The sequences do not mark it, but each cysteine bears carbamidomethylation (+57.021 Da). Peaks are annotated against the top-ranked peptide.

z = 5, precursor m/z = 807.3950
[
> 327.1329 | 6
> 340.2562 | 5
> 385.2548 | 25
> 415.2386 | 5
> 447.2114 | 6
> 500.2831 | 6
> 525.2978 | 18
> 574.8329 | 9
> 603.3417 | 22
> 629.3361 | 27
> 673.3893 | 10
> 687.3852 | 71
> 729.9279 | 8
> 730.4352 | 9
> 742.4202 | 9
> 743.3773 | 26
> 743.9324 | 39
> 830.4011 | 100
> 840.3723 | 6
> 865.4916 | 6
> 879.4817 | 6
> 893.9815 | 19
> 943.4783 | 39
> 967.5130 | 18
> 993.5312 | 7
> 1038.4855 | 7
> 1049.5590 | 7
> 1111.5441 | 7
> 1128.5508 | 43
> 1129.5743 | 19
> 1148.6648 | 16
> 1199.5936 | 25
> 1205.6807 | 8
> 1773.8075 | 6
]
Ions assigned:
385.2548	y3
500.2831	y4
743.3773	y6
830.4011	y7
943.4783	y8
1128.5508	y10
1199.5936	y11
1773.8075	y16
629.3361	b5
742.4202	b6
879.4817	b7
525.2978	b9^2+
1148.6648	b10
574.8329	b10^2+
1205.6807	b11
603.3417	b11^2+
687.3852	b13^2+
743.9324	b14^2+
893.9815	b17^2+
967.5130	b18^2+
1111.5441	y10-NH3
327.1329	int(YY)
Putative peptide: RLFPDIHLGVGPAIQDGFYYDTDNEAGQISNEDLPR
Est. probability: 99%
Other contenders: none close
Modified residues: none; Chemical formula: C179H266N48O59; Theoretical neutral mass: 4031.9290 Da; Precursor mass error: +2.4 ppm; Cleavages seen: 18 of 35; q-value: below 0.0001; Source protein: Threonine--tRNA ligase (thrS, Q8DT12); Precursor neutral mass: 4031.939 Da

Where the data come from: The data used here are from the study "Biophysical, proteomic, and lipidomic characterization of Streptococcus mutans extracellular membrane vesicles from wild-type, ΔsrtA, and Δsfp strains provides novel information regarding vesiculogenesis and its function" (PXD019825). The biological material was derived from Streptococcus mutans serotype C. Sample details: material: cytoplasmic membrane; medium: Terleckyj defined medium; genotype: srtA deletion. The digesting enzyme was trypsin. The mass spectrometer was Q Exactive HF.